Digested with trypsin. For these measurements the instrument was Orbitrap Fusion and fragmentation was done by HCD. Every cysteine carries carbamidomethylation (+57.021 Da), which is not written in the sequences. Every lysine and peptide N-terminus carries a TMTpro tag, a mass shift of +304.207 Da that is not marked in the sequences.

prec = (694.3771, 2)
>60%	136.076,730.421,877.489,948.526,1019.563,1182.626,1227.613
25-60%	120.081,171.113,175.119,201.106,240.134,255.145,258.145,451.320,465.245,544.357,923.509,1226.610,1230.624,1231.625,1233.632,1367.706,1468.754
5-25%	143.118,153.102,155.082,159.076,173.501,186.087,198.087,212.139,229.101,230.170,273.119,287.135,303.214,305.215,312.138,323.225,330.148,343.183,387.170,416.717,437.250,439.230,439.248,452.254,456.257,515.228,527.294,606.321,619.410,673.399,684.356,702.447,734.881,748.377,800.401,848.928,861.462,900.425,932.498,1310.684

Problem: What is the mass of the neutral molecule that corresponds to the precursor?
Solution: 1386.740 Da, the result of (m/z minus 1.00728) times 2.

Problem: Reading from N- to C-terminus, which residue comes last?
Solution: The residue is arginine (R).

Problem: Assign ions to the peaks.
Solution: 175.119 is y1 +R, 456.257 is y4 +PSP, 527.294 is y5 +A, 923.509 is y8 +PWL, 465.245 is b1 +C, 748.377 is b3 +PW, 861.462 is b4 +L, 932.498 is b5 +A, 255.145 is y2-NH3, 439.230 is y4-NH3, 437.250 is a1, 305.215 is intact tag

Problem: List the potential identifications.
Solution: CPWLAPSPR [very strong, 98%]